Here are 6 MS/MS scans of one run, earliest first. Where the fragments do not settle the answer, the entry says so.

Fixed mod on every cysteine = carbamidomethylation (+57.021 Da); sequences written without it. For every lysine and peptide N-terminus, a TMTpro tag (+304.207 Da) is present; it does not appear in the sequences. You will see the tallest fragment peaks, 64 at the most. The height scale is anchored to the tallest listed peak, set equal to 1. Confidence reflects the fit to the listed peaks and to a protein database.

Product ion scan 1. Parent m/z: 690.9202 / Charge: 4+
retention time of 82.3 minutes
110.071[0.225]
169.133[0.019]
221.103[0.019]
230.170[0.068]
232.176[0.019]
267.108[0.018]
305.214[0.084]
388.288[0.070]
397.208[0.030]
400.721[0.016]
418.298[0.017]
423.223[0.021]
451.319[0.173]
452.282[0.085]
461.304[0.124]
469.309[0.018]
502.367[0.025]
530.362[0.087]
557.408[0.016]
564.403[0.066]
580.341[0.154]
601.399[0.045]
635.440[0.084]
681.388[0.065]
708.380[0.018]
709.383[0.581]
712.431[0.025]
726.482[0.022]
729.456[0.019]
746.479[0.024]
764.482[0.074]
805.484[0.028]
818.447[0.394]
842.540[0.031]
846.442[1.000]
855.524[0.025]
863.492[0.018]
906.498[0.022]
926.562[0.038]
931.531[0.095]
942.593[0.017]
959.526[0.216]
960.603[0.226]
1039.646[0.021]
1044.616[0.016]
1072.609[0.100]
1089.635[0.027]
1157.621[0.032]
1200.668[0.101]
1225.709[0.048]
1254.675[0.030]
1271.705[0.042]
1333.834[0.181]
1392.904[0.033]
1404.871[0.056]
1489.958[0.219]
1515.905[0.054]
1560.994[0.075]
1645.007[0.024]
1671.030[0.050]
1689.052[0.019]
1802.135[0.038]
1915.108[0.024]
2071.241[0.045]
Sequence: FQEHIIQAPKPVEAIK - almost certain, 99%
Formula: C110[13C]21H213N25[15N]6O32
Monoisotopic mass: 2759.6520 Da
Backbone bonds with an ion: 14 of 15
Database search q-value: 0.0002
From protein: Cysteine and histidine-rich domain-containing protein 1 (Chordc1, Q9D1P4)
Neutral mass: 2759.652 Da
Ion assignments:
110.071[0.225] <imm. H>
169.133[0.019] <?>
221.103[0.019] <?>
230.170[0.068] <?>
232.176[0.019] <?>
267.108[0.018] <int. EH>
305.214[0.084] <cleaved tag>
388.288[0.070] <?>
397.208[0.030] <int. PVEA>
400.721[0.016] <?>
418.298[0.017] <?>
423.223[0.021] <?>
451.319[0.173] <y1>
452.282[0.085] <b1>
461.304[0.124] <?>
469.309[0.018] <?>
502.367[0.025] <int. PK-CO>
530.362[0.087] <int. PK>
557.408[0.016] <?>
564.403[0.066] <y2>
580.341[0.154] <b2>
601.399[0.045] <int. APK>
635.440[0.084] <y3>
681.388[0.065] <a3>
708.380[0.018] <?>
709.383[0.581] <b3>
712.431[0.025] <?>
726.482[0.022] <int. PKPV>
729.456[0.019] <int. QAPK>
746.479[0.024] <y4-H2O>
764.482[0.074] <y4>
805.484[0.028] <?>
818.447[0.394] <a4>
842.540[0.031] <?>
846.442[1.000] <b4>
855.524[0.025] <int. PKPVE>
863.492[0.018] <?>
906.498[0.022] <?>
926.562[0.038] <int. PKPVEA>
931.531[0.095] <a5>
942.593[0.017] <y6-H2O>
959.526[0.216] <b5>
960.603[0.226] <y6>
1039.646[0.021] <?>
1044.616[0.016] <a6>
1072.609[0.100] <b6>
1089.635[0.027] <?>
1157.621[0.032] <?>
1200.668[0.101] <b7>
1225.709[0.048] <?>
1254.675[0.030] <b8-NH3>
1271.705[0.042] <b8>
1333.834[0.181] <?>
1392.904[0.033] <y7>
1404.871[0.056] <?>
1489.958[0.219] <y8>
1515.905[0.054] <?>
1560.994[0.075] <y9>
1645.007[0.024] <?>
1671.030[0.050] <y10-H2O>
1689.052[0.019] <y10>
1802.135[0.038] <y11>
1915.108[0.024] <?>
2071.241[0.045] <?>

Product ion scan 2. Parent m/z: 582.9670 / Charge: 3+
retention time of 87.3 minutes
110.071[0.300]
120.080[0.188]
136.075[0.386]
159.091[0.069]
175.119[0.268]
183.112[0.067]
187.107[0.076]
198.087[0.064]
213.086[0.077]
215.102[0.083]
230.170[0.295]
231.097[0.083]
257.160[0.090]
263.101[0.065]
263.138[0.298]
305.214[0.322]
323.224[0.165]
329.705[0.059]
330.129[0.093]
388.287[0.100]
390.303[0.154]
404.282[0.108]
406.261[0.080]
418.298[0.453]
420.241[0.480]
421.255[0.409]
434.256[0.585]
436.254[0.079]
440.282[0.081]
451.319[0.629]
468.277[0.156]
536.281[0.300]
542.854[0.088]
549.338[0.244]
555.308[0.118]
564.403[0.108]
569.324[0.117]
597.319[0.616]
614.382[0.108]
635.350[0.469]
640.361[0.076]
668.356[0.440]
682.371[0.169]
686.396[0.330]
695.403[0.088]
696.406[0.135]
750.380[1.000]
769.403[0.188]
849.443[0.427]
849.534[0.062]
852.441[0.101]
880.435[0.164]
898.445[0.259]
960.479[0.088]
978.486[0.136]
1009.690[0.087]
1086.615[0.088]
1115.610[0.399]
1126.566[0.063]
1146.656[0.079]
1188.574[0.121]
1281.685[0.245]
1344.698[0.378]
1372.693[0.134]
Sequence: EYATEVDVDFVR - almost certain, 99%
Formula: C72[13C]7H120N16[15N]2O26
Monoisotopic mass: 1745.8797 Da
Backbone bonds with an ion: 10 of 11
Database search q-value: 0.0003
Neutral mass: 1745.879 Da
Ion assignments:
110.071[0.300] <?>
120.080[0.188] <imm. F>
136.075[0.386] <imm. Y>
159.091[0.069] <?>
175.119[0.268] <y1>
183.112[0.067] <?>
187.107[0.076] <int. VD-CO>
198.087[0.064] <?>
213.086[0.077] <int. TE-H2O>
215.102[0.083] <int. VD>
230.170[0.295] <?>
231.097[0.083] <int. TE>
257.160[0.090] <y2-NH3>
263.101[0.065] <int. DF>
263.138[0.298] <?>
305.214[0.322] <cleaved tag>
323.224[0.165] <?>
329.705[0.059] <?>
330.129[0.093] <int. DVD>
388.287[0.100] <?>
390.303[0.154] <?>
404.282[0.108] <?>
406.261[0.080] <a1>
418.298[0.453] <?>
420.241[0.480] <?>
421.255[0.409] <y3>
434.256[0.585] <b1>
436.254[0.079] <?>
440.282[0.081] <?>
451.319[0.629] <?>
468.277[0.156] <?>
536.281[0.300] <y4>
542.854[0.088] <?>
549.338[0.244] <?>
555.308[0.118] <?>
564.403[0.108] <?>
569.324[0.117] <a2>
597.319[0.616] <b2>
614.382[0.108] <?>
635.350[0.469] <y5>
640.361[0.076] <a3>
668.356[0.440] <b3>
682.371[0.169] <?>
686.396[0.330] <?>
695.403[0.088] <?>
696.406[0.135] <?>
750.380[1.000] <y6>
769.403[0.188] <b4>
849.443[0.427] <y7>
849.534[0.062] <?>
852.441[0.101] <?>
880.435[0.164] <b5-H2O>
898.445[0.259] <b5>
960.479[0.088] <y8-H2O>
978.486[0.136] <y8>
1009.690[0.087] <?>
1086.615[0.088] <?>
1115.610[0.399] <?>
1126.566[0.063] <?>
1146.656[0.079] <?>
1188.574[0.121] <?>
1281.685[0.245] <?>
1344.698[0.378] <?>
1372.693[0.134] <?>

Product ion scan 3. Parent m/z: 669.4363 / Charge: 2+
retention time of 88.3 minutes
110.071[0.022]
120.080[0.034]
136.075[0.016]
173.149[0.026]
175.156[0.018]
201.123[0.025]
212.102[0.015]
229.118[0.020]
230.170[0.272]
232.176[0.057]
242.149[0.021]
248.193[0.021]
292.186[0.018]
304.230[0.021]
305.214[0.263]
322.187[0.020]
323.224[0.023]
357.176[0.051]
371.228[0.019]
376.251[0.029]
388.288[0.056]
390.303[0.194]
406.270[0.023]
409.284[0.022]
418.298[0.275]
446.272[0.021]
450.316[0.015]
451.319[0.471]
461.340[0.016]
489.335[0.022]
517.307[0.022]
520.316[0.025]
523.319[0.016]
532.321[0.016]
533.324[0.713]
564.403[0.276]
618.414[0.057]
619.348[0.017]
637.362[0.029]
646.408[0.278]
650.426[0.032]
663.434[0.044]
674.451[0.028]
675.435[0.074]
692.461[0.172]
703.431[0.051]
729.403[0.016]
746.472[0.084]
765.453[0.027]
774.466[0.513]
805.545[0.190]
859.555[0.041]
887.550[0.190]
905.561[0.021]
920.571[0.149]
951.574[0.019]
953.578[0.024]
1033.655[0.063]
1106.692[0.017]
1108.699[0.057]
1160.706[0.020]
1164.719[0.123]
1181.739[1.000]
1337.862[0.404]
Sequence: LLDGALK - about even, 45%; DLLGALK - less likely, 10%
Neutral mass: 1336.858 Da
Ion assignments, taking the likeliest candidate:
110.071[0.022] <?>
120.080[0.034] <?>
136.075[0.016] <?>
173.149[0.026] <?>
175.156[0.018] <?>
201.123[0.025] <?>
212.102[0.015] <?>
229.118[0.020] <?>
230.170[0.272] <?>
232.176[0.057] <?>
242.149[0.021] <int. GAL>
248.193[0.021] <?>
292.186[0.018] <?>
304.230[0.021] <?>
305.214[0.263] <cleaved tag>
322.187[0.020] <?>
323.224[0.023] <?>
357.176[0.051] <int. LDGA>
371.228[0.019] <?>
376.251[0.029] <?>
388.288[0.056] <?>
390.303[0.194] <a1>
406.270[0.023] <?>
409.284[0.022] <?>
418.298[0.275] <b1>
446.272[0.021] <?>
450.316[0.015] <?>
451.319[0.471] <y1>
461.340[0.016] <?>
489.335[0.022] <?>
517.307[0.022] <?>
520.316[0.025] <?>
523.319[0.016] <?>
532.321[0.016] <?>
533.324[0.713] <?>
564.403[0.276] <y2>
618.414[0.057] <a3>
619.348[0.017] <?>
637.362[0.029] <?>
646.408[0.278] <b3>
650.426[0.032] <?>
663.434[0.044] <?>
674.451[0.028] <y4-H2O>
675.435[0.074] <y4-NH3>
692.461[0.172] <y4>
703.431[0.051] <b4>
729.403[0.016] <?>
746.472[0.084] <a5>
765.453[0.027] <?>
774.466[0.513] <b5>
805.545[0.190] <?>
859.555[0.041] <a6>
887.550[0.190] <b6>
905.561[0.021] <?>
920.571[0.149] <y6>
951.574[0.019] <?>
953.578[0.024] <?>
1033.655[0.063] <?>
1106.692[0.017] <?>
1108.699[0.057] <?>
1160.706[0.020] <?>
1164.719[0.123] <?>
1181.739[1.000] <?>
1337.862[0.404] <prec>

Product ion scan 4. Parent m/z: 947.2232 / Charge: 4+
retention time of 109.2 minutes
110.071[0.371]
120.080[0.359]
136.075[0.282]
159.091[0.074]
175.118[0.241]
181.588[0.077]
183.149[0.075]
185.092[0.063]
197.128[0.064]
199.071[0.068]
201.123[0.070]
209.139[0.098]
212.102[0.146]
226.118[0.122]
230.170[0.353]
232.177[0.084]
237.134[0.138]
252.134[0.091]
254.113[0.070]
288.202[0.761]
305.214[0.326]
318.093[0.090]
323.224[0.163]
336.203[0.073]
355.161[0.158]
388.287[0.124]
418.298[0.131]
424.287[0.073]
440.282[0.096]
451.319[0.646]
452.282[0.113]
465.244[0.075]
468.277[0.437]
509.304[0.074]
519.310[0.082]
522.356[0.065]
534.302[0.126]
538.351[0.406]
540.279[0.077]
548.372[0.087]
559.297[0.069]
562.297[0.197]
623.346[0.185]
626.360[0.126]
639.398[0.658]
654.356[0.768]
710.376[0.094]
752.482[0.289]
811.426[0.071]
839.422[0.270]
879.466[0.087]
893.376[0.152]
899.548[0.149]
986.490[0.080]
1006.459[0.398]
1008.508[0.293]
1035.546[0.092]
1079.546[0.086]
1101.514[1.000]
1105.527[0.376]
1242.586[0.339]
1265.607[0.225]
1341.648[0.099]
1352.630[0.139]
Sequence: FGNSEFDPPGPNVATTTVSDDVSM(+15.99)TFITSK - highly likely, 90%
Formula: C154[13C]14H259N35[15N]4O57S
Monoisotopic mass: 3784.8639 Da
Backbone bonds with an ion: 13 of 29
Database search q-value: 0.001
From protein: Eukaryotic translation initiation factor 3 subunit G (Eif3g, Q9Z1D1)
Neutral mass: 3784.864 Da
Ion assignments:
110.071[0.371] <?>
120.080[0.359] <imm. F>
136.075[0.282] <?>
159.091[0.074] <?>
175.118[0.241] <?>
181.588[0.077] <?>
183.149[0.075] <?>
185.092[0.063] <?>
197.128[0.064] <?>
199.071[0.068] <?>
201.123[0.070] <?>
209.139[0.098] <?>
212.102[0.146] <?>
226.118[0.122] <?>
230.170[0.353] <?>
232.177[0.084] <?>
237.134[0.138] <?>
252.134[0.091] <int. PPG>
254.113[0.070] <?>
288.202[0.761] <?>
305.214[0.326] <cleaved tag>
318.093[0.090] <int. SDD>
323.224[0.163] <?>
336.203[0.073] <?>
355.161[0.158] <?>
388.287[0.124] <?>
418.298[0.131] <?>
424.287[0.073] <a1>
440.282[0.096] <?>
451.319[0.646] <y1>
452.282[0.113] <b1>
465.244[0.075] <int. PGPNV>
468.277[0.437] <?>
509.304[0.074] <b2>
519.310[0.082] <?>
522.356[0.065] <?>
534.302[0.126] <?>
538.351[0.406] <y2>
540.279[0.077] <?>
548.372[0.087] <?>
559.297[0.069] <?>
562.297[0.197] <int. PPGPNV>
623.346[0.185] <b3>
626.360[0.126] <?>
639.398[0.658] <y3>
654.356[0.768] <?>
710.376[0.094] <b4>
752.482[0.289] <y4>
811.426[0.071] <a5>
839.422[0.270] <b5>
879.466[0.087] <?>
893.376[0.152] <?>
899.548[0.149] <y5>
986.490[0.080] <b6>
1006.459[0.398] <?>
1008.508[0.293] <?>
1035.546[0.092] <?>
1079.546[0.086] <?>
1101.514[1.000] <b7>
1105.527[0.376] <?>
1242.586[0.339] <?>
1265.607[0.225] <?>
1341.648[0.099] <?>
1352.630[0.139] <b10>
Likely co-fragmented peptide: YWPQEAGEYAVHVLCNSEDIR (3+, m/z 947.46): 175.118 -> y1, 288.202 -> y2, 654.356 -> b2, 879.466 -> b4, 893.376 -> y7, 1006.459 -> y8, 1008.508 -> b5, 1079.546 -> b6, 1105.527 -> y9, 1242.586 -> y10, 1265.607 -> b8, 1341.648 -> y11

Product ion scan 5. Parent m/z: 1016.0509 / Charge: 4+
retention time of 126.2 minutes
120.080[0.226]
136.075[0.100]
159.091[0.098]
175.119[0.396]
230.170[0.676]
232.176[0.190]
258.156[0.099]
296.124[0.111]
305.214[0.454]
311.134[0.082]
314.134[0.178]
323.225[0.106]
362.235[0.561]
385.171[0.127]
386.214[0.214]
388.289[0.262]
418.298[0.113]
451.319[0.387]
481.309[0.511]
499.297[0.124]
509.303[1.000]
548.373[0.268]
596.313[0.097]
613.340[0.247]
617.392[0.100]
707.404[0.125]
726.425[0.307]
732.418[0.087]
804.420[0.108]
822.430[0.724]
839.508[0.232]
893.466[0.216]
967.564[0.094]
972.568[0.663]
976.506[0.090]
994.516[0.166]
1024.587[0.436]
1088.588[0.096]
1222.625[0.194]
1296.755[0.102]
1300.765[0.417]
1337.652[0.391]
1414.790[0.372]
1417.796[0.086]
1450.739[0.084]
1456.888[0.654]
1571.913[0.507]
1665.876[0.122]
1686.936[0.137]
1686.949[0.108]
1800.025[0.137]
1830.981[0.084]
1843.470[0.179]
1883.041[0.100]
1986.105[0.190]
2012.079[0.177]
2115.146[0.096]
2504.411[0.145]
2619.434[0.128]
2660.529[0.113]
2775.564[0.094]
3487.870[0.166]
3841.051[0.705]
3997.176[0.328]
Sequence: GFPTDATLDDIKEWLDDKGQILNIQM(+15.99)R - almost certain, 99%
Formula: C162[13C]21H293N39[15N]6O55S
Monoisotopic mass: 4060.1761 Da
Backbone bonds with an ion: 13 of 26
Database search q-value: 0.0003
From protein: Lupus La protein homolog (Ssb, P32067)
Neutral mass: 4060.174 Da
Ion assignments:
120.080[0.226] <imm. F>
136.075[0.100] <?>
159.091[0.098] <imm. W>
175.119[0.396] <y1>
230.170[0.676] <?>
232.176[0.190] <?>
258.156[0.099] <y2-CH4SO>
296.124[0.111] <int. PTD-H2O>
305.214[0.454] <cleaved tag>
311.134[0.082] <?>
314.134[0.178] <int. PTD>
323.225[0.106] <?>
362.235[0.561] <b1>
385.171[0.127] <int. PTDA>
386.214[0.214] <y3-CH4SO>
388.289[0.262] <?>
418.298[0.113] <?>
451.319[0.387] <?>
481.309[0.511] <a2>
499.297[0.124] <y4-CH4SO>
509.303[1.000] <b2>
548.373[0.268] <?>
596.313[0.097] <?>
613.340[0.247] <y5-CH4SO>
617.392[0.100] <?>
707.404[0.125] <b4>
726.425[0.307] <y6-CH4SO>
732.418[0.087] <?>
804.420[0.108] <b5-H2O>
822.430[0.724] <b5>
839.508[0.232] <y7-CH4SO>
893.466[0.216] <b6>
967.564[0.094] <y8-CH4SO>
972.568[0.663] <?>
976.506[0.090] <b7-H2O>
994.516[0.166] <b7>
1024.587[0.436] <y9-CH4SO>
1088.588[0.096] <y9>
1222.625[0.194] <b9>
1296.755[0.102] <?>
1300.765[0.417] <?>
1337.652[0.391] <b10>
1414.790[0.372] <?>
1417.796[0.086] <?>
1450.739[0.084] <b11>
1456.888[0.654] <y10-CH4SO>
1571.913[0.507] <y11-CH4SO>
1665.876[0.122] <?>
1686.936[0.137] <y12-CH4SO>
1686.949[0.108] <?>
1800.025[0.137] <y13-CH4SO>
1830.981[0.084] <?>
1843.470[0.179] <?>
1883.041[0.100] <b12>
1986.105[0.190] <y14-CH4SO>
2012.079[0.177] <b13>
2115.146[0.096] <y15-CH4SO>
2504.411[0.145] <?>
2619.434[0.128] <?>
2660.529[0.113] <y17-CH4SO>
2775.564[0.094] <y18-CH4SO>
3487.870[0.166] <?>
3841.051[0.705] <?>
3997.176[0.328] <?>

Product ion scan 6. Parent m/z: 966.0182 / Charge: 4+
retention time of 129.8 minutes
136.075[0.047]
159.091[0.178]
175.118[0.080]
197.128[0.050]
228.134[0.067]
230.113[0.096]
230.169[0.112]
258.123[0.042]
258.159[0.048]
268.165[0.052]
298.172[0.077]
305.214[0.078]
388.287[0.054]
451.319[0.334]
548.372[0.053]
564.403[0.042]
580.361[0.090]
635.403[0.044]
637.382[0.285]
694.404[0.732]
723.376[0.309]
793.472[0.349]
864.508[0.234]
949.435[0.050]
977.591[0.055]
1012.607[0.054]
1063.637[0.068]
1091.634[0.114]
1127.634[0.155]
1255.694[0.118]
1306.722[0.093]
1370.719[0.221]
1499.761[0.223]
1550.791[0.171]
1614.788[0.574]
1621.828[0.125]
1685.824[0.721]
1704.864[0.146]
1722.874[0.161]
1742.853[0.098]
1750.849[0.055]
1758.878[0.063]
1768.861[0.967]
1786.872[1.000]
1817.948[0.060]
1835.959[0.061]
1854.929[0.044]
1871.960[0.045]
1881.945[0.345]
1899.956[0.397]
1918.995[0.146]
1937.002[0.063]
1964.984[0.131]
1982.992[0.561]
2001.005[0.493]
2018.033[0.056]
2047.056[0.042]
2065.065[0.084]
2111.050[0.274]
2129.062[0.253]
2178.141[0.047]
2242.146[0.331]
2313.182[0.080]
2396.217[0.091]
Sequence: KM(+15.99)QDQDEDATLTQLATAWVNLAVGGEK - almost certain, 99%
Formula: C149[13C]21H277N37[15N]6O55S
Monoisotopic mass: 3860.0448 Da
Backbone bonds with an ion: 21 of 26
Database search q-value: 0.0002
From protein: Coatomer subunit epsilon (Cope, O89079)
Neutral mass: 3860.044 Da
Ion assignments:
136.075[0.047] <?>
159.091[0.178] <imm. W>
175.118[0.080] <?>
197.128[0.050] <?>
228.134[0.067] <int. NL>
230.113[0.096] <int. TQ>
230.169[0.112] <?>
258.123[0.042] <int. AW>
258.159[0.048] <?>
268.165[0.052] <?>
298.172[0.077] <?>
305.214[0.078] <cleaved tag>
388.287[0.054] <?>
451.319[0.334] <y1>
548.372[0.053] <?>
564.403[0.042] <?>
580.361[0.090] <y2>
635.403[0.044] <?>
637.382[0.285] <y3>
694.404[0.732] <y4>
723.376[0.309] <?>
793.472[0.349] <y5>
864.508[0.234] <y6>
949.435[0.050] <?>
977.591[0.055] <y7>
1012.607[0.054] <b3>
1063.637[0.068] <b4-CH4SO>
1091.634[0.114] <y8>
1127.634[0.155] <b4>
1255.694[0.118] <b5>
1306.722[0.093] <b6-CH4SO>
1370.719[0.221] <b6>
1499.761[0.223] <b7>
1550.791[0.171] <b8-CH4SO>
1614.788[0.574] <b8>
1621.828[0.125] <b9-CH4SO>
1685.824[0.721] <b9>
1704.864[0.146] <?>
1722.874[0.161] <b10-CH4SO>
1742.853[0.098] <?>
1750.849[0.055] <?>
1758.878[0.063] <a10>
1768.861[0.967] <b10-H2O>
1786.872[1.000] <b10>
1817.948[0.060] <?>
1835.959[0.061] <b11-CH4SO>
1854.929[0.044] <?>
1871.960[0.045] <a11>
1881.945[0.345] <b11-H2O>
1899.956[0.397] <b11>
1918.995[0.146] <?>
1937.002[0.063] <b12-CH4SO>
1964.984[0.131] <?>
1982.992[0.561] <b12-H2O>
2001.005[0.493] <b12>
2018.033[0.056] <?>
2047.056[0.042] <?>
2065.065[0.084] <b13-CH4SO>
2111.050[0.274] <b13-H2O>
2129.062[0.253] <b13>
2178.141[0.047] <b14-CH4SO>
2242.146[0.331] <b14>
2313.182[0.080] <b15>
2396.217[0.091] <b16-H2O>

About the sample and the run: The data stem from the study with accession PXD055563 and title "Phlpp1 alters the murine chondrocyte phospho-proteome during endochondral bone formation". Sampled organism(s): Mus musculus. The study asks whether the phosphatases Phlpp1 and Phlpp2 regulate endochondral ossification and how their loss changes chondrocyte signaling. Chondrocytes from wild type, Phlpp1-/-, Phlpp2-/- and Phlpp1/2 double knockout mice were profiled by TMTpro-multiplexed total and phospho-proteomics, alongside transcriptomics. Sample conditions: material: chondrocytes; extract: total protein (unenriched); fraction: 01. Digestion was done with trypsin. For these measurements the instrument was Orbitrap Fusion Lumos.